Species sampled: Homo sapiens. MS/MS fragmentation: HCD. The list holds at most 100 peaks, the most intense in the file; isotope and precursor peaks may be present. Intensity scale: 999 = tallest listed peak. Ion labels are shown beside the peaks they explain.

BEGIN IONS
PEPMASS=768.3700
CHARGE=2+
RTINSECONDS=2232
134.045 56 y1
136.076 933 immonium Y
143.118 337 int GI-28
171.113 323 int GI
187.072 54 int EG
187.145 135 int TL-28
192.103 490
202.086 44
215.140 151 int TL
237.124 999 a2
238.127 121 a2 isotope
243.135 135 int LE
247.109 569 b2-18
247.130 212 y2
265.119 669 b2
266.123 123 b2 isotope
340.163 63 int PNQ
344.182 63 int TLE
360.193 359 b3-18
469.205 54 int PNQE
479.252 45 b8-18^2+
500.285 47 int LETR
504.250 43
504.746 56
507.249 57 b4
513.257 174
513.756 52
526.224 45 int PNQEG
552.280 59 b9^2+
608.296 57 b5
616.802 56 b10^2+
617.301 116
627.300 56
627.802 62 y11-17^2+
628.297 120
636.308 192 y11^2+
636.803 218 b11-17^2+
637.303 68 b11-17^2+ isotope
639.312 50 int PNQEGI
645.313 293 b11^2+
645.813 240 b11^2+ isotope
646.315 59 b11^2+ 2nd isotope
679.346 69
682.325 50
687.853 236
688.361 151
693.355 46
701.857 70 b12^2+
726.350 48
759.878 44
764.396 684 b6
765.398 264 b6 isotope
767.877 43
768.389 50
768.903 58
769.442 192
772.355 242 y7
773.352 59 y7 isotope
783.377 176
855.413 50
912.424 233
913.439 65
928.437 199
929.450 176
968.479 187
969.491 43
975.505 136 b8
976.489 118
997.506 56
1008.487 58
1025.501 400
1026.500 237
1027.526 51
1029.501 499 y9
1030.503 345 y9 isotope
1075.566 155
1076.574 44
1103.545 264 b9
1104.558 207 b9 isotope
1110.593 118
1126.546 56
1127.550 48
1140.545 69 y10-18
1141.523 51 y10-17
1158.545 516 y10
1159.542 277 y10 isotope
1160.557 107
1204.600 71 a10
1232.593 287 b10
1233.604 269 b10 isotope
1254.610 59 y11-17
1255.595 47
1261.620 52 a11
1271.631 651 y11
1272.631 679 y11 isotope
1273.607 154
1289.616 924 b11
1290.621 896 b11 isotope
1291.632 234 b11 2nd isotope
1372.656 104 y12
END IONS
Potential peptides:
1. YTLETRPNQEGID (confidence 0.99)
PTMs: none; Chemical formula: C65H102N18O25; Intensity explained: 75%; Backbone bonds with an ion: 11 of 12; Source protein: Insulin-degrading enzyme (IDE, P14735); Position in protein: 224-236